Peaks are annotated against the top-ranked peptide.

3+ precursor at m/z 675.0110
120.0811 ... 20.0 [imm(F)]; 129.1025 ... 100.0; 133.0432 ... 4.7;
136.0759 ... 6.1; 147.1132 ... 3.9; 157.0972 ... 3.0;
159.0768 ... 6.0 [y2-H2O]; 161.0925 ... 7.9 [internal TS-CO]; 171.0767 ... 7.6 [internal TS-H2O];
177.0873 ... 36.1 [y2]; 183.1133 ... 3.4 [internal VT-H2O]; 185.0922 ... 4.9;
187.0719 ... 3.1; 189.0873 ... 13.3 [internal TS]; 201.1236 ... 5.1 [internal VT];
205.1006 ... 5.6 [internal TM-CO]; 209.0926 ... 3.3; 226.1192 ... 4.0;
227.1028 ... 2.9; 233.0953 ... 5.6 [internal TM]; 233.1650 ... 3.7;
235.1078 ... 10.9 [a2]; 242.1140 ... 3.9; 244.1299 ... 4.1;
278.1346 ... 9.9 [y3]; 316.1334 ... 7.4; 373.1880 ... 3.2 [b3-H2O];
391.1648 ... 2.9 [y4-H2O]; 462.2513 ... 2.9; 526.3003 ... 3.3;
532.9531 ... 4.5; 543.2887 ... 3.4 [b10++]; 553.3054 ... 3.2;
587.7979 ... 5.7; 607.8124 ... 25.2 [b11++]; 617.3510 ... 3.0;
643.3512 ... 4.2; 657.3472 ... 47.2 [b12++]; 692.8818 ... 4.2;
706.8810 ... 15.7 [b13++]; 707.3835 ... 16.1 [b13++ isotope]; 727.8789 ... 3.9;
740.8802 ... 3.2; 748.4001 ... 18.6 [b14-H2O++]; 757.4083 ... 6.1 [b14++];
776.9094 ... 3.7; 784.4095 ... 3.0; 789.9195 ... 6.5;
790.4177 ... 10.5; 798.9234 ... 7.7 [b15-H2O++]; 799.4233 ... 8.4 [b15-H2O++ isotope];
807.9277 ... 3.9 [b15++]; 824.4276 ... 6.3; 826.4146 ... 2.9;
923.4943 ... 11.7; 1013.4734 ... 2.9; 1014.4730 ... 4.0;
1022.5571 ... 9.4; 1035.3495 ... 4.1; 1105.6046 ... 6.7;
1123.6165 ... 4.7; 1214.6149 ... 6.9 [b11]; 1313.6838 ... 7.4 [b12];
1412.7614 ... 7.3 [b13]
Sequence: DFKPGDRVAVEVVTTMTSA (0.80); else DKFPGDRVAVEVVTTMTSA (0.05)
Neutral mass: 2022.011 Da

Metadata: The digesting enzyme was Asp-N. Peptides were fragmented with HCD and the spectra were recorded on Orbitrap Exploris 480.